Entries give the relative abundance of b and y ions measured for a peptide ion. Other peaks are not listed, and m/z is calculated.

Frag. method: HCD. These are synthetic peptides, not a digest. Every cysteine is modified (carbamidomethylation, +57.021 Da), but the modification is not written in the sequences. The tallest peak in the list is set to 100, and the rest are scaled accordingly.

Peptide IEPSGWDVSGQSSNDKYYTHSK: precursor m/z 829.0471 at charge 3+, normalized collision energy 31
(147.113,15) <y(1)>
(234.145,39) <y(2)>
(243.134,76) <b(2)>
(371.204,28) <y(3)>
(472.251,29) <y(4)>
(621.791,5) <y(10)^2+>
(635.315,32) <y(5)>
(665.307,8) <y(11)^2+>
(729.336,28) <y(12)^2+>
(757.847,28) <y(13)^2+>
(798.378,41) <y(6)>
(801.363,100) <y(14)^2+>
(850.897,43) <y(15)^2+>
(908.411,93) <y(16)^2+>
(926.473,21) <y(7)>
(1001.451,25) <y(17)^2+>
(1029.961,69) <y(18)^2+>
(1041.500,8) <y(8)>
(1057.969,5) <b(19)^2+>
(1073.477,71) <y(19)^2+>
(1122.004,81) <y(20)^2+>
(1155.543,12) <y(9)>
(1186.525,5) <y(21)^2+>
(1242.575,17) <y(10)>
(1243.559,7) <b(12)>
(1329.607,29) <y(11)>
(1330.591,15) <b(13)>
(1514.687,9) <y(13)>
(1601.719,27) <y(14)>
(1700.787,7) <y(15)>
(1815.814,5) <y(16)>

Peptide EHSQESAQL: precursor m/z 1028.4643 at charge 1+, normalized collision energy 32
(260.160,15) <y(2)>
(267.109,100) <b(2)>
(354.141,46) <b(3)>
(482.199,46) <b(4)>
(611.242,75) <b(5)>
(698.274,40) <b(6)>
(769.311,44) <b(7)>
(897.370,32) <b(8)>
(899.422,14) <y(8)>

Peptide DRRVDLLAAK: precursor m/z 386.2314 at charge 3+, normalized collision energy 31
(147.113,25) <y(1)>
(214.622,3) <b(3)^2+>
(218.150,9) <y(2)>
(264.156,7) <b(4)^2+>
(289.187,7) <y(3)>
(321.670,72) <b(5)^2+>
(378.212,28) <b(6)^2+>
(402.271,3) <y(4)>
(434.754,64) <b(7)^2+>
(443.279,3) <y(8)^2+>
(470.272,100) <b(8)^2+>
(505.791,33) <b(9)^2+>
(630.382,1) <y(6)>
(939.537,1) <b(8)>

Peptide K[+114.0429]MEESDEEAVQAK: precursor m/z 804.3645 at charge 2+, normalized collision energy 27
(147.113,8) <y(1)>
(218.150,19) <y(2)>
(346.208,27) <y(3)>
(374.186,35) <b(2)>
(445.277,12) <y(4)>
(503.228,26) <b(3)>
(516.314,11) <y(5)>
(632.271,21) <b(4)>
(645.357,9) <y(6)>
(774.399,9) <y(7)>
(834.330,6) <b(6)>
(889.426,17) <y(8)>
(963.372,7) <b(7)>
(976.458,35) <y(9)>
(1092.415,10) <b(8)>
(1105.501,43) <y(10)>
(1163.452,12) <b(9)>
(1234.543,100) <y(11)>
(1262.521,20) <b(10)>
(1365.584,27) <y(12)>
(1390.579,6) <b(11)>